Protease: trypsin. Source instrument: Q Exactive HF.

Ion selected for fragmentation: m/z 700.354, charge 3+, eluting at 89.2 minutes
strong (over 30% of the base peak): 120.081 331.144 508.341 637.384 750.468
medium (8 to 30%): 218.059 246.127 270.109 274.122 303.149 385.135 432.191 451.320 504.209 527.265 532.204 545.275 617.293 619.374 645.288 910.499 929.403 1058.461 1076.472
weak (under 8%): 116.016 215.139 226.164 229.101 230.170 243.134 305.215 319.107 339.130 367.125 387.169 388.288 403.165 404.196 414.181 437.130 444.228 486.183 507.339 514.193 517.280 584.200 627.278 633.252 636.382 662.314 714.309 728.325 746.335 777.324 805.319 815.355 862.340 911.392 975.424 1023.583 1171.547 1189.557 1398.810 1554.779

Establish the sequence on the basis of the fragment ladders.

For precursor m/z 700.354 and charge 3+: neutral mass 2098.040 Da.

Take water plus a proton (19.018) as the start and read the y series from the C-terminus:
y1 451.320: +432.302 = K(+304.21)
y2 508.341: +57.021 = G
y3 637.384: +129.043 = E
y4 750.468: +113.084 = L/I
y5 910.499: +160.031 = C(+57.02)
y6 1023.583: +113.084 = L/I
y(n) 1554.779: +531.196 = residues left unassigned
End of the y ladder to MH+: 544.27 = residues left unassigned

b ions, from the N-terminus, starting at a proton (1.007):
b2 218.059: +217.052 = a gap that may be C(+57.02) + G (this step gives no order)
b3 331.144: +113.085 = L/I
b4 444.228: +113.084 = L/I
b5 545.275: +101.047 = T
b(n) 929.403: +384.128 = residues left unassigned
b(n) 1076.472: +147.069 = F
b(n) 1189.557: +113.085 = L/I

What the steps support is {217.052}LLT{384.128}FLC(cam)LEGK(tmtpro); they leave the rest open. L is written for L/I.

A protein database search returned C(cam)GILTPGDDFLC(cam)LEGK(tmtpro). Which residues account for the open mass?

Gap 217.052 -> C(cam)G (217.052)
Gap 384.128 -> PGDD (384.128)
Peptide mass: 2098.040 Da (calculated).

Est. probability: 99%
Ions assigned:
* 120.08 = immonium F
* 215.14 = int LT
* 218.06 = b2
* 226.16 = y1^2
* 243.13 = int LE
* 246.13 = int LC(cam)-CO
* 270.11 = int PGD
* 274.12 = int LC(cam)
* 303.15 = a3
* 305.22 = tag ion
* 331.14 = b3
* 385.14 = int PGDD
* 403.17 = int C(cam)LE
* 444.23 = b4
* 451.32 = y1
* 508.34 = y2
* 517.28 = a5
* 527.27 = b5-H2O
* 532.20 = int PGDDF
* 545.28 = b5
* 619.37 = y3-H2O
* 637.38 = y3
* 645.29 = int PGDDFL
* 750.47 = y4
* 910.50 = y5
* 911.39 = b9-H2O
* 929.40 = b9
* 1023.58 = y6
* 1058.46 = b10-H2O
* 1076.47 = b10
* 1171.55 = b11-H2O
* 1189.56 = b11
* 1554.78 = y11